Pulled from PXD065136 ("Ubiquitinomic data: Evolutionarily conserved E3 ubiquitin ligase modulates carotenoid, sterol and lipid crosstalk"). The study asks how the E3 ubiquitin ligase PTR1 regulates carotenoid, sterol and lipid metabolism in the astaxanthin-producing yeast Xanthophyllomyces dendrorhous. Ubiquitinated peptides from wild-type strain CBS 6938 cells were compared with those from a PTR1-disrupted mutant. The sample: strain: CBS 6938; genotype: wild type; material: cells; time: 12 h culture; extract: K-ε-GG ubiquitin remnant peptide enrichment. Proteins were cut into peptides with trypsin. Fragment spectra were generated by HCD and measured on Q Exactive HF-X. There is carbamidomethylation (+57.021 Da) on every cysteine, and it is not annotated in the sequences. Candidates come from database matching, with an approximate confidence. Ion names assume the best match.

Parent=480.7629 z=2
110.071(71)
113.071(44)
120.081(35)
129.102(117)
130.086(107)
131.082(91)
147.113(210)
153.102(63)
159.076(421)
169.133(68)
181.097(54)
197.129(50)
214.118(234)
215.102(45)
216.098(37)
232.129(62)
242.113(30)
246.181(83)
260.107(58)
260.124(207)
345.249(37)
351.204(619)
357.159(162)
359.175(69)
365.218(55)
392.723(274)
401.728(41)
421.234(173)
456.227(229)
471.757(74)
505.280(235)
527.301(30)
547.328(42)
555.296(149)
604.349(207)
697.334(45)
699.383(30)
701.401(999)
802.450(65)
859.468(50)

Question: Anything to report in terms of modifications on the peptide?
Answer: None.

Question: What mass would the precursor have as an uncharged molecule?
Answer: M = (m/z − 1.00728) × 2 = 959.511 Da.

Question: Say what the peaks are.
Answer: [(147.11, "y1 +K"), (246.18, "y2 +V"), (345.25, "y3 +V"), (505.28, "y4 +C"), (604.35, "y5 +V"), (701.40, "y6 +P"), (351.20, "y6^2+"), (802.45, "y7 +T"), (401.73, "y7^2+"), (859.47, "y8 +G"), (159.08, "b2 +TG"), (260.12, "b3 +T"), (129.10, "y1-H2O"), (130.09, "y1-NH3"), (392.72, "y7-H2O^2+"), (421.23, "y8-H2O^2+"), (242.11, "b3-H2O"), (697.33, "b7-H2O"), (131.08, "a2"), (232.13, "a3"), (471.76, "prec-H2O^2+"), (169.13, "int PV-CO"), (197.13, "int PV"), (260.11, "int VC"), (357.16, "int PVC"), (359.18, "int VCV"), (456.23, "int PVCV"), (555.30, "int PVCVV")]

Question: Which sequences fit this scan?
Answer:
  TGTPVCVVK (firm, 99%)

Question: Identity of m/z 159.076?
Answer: You are looking at b2 at m/z 159.076, which corresponds to the first 2 residues (TG), charge 1+.

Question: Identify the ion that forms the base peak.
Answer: What appears at m/z 701.401 is y6, namely the last 6 residues (PVCVVK), charge 1+.